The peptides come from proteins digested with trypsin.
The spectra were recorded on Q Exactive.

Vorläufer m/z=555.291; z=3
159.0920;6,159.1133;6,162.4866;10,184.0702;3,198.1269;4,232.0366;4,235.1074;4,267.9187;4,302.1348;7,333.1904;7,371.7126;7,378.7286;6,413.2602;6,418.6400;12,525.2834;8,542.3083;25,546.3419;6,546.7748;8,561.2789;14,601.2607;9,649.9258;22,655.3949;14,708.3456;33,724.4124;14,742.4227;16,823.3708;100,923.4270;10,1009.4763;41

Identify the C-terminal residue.
That is lysine (K).

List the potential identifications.
1) KLNWLSVDFNNWK - firm

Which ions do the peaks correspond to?
159.0920,Imm-W
302.1348,internal-SVD
333.1904,y2
371.7126,b6 2+
525.2834,b4-NH3
542.3083,b4
561.2789,y4
655.3949,b5
708.3456,y5
724.4124,b6-H2O
742.4227,b6
823.3708,y6
1009.4763,y8

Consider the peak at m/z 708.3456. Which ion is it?
The ion y5 gives the peak at m/z 708.3456; it corresponds to the last 5 residues (FNNWK), charge 1+.

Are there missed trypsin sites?
1 skipped, after K1.

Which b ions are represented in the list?
b4, b5 and b6.

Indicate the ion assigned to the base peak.
That's y6 at m/z 823.3708, in other words the last 6 residues (DFNNWK), charge 1+.